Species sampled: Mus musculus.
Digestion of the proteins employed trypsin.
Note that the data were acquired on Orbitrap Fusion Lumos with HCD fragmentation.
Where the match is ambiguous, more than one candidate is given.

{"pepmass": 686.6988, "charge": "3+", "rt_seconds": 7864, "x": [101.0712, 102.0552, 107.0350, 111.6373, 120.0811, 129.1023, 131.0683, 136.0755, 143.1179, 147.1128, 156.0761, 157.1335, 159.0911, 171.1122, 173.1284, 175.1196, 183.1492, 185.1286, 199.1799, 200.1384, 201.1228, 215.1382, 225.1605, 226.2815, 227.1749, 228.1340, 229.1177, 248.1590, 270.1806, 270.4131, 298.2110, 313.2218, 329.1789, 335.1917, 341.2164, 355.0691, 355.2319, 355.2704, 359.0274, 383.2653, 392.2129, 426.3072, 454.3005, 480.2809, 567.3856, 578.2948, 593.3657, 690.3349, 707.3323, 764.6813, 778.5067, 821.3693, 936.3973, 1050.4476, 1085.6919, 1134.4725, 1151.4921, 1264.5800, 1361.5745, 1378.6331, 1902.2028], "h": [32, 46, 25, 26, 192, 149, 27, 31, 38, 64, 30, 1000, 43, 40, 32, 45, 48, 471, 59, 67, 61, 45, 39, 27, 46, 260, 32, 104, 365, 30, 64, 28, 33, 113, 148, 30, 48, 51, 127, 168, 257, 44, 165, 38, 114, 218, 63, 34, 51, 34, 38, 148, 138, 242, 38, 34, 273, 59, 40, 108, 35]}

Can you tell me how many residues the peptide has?
Residues: 19.

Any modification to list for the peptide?
Negative.

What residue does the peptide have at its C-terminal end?
K (lysine).

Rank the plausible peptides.
- AIIGVLLNLTNDNEWGSTK [99%]

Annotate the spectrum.
102.0552 imm. E, 129.1023 y1-H2O, 143.1179 int(IG-CO), 147.1128 y1, 157.1335 a2, 159.0911 imm. W, 171.1122 int(IG), 185.1286 b2, 199.1799 int(II-CO), 200.1384 int(LN-CO), 215.1382 int(LT), 227.1749 int(II), 228.1340 int(LN), 248.1590 y2, 270.1806 int(IGV), 298.2110 b3, 329.1789 int(NLT), 335.1917 y3, 341.2164 int(LLN), 355.2319 b4, 383.2653 int(IIGV), 392.2129 y4, 426.3072 a5, 454.3005 b5, 567.3856 b6, 578.2948 y5, 707.3323 y6, 821.3693 y7, 936.3973 y8, 1050.4476 y9, 1134.4725 y10-NH3, 1151.4921 y10, 1264.5800 y11, 1361.5745 y12-NH3, 1378.6331 y12

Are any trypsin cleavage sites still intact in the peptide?
Zero.

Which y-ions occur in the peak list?
y1, y2, y3, y4, y5, y6, y7, y8, y9, y10, y11 and y12.

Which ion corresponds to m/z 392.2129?
What appears at m/z 392.2129 is y4, namely the last 4 residues (GSTK), charge 1+.

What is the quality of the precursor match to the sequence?
m/z calculated: 686.7004. Resulting error: -2.3 ppm.